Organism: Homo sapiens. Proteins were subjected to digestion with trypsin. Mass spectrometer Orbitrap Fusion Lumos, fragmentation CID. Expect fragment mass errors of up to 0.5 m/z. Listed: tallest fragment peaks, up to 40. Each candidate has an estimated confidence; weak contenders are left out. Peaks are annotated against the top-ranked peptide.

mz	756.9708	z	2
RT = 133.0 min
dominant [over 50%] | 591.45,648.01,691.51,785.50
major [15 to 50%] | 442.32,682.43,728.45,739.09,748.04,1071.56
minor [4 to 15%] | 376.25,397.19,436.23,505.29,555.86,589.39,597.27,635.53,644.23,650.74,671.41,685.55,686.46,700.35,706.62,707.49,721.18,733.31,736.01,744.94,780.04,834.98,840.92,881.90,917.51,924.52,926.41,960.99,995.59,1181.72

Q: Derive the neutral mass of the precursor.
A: The m/z less the proton mass (1.00728), all multiplied by 2, is 1511.927 Da.

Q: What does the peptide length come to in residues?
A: It has 12 residues.

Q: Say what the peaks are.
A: {"y7": 728.45, "y9": 924.52, "y10": 1071.56, "b2": 442.32, "b3": 589.39, "b4": 686.46, "b5": 785.50, "b7": 995.59, "b9": 1181.72, "parent-H2O++": 748.04}

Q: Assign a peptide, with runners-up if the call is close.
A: [TMT6plex]-LVFPVPLDALSL
Posterior probability: 99%

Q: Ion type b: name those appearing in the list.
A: b2, b3, b4, b5, b7 and b9.

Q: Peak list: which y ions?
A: y7, y9 and y10.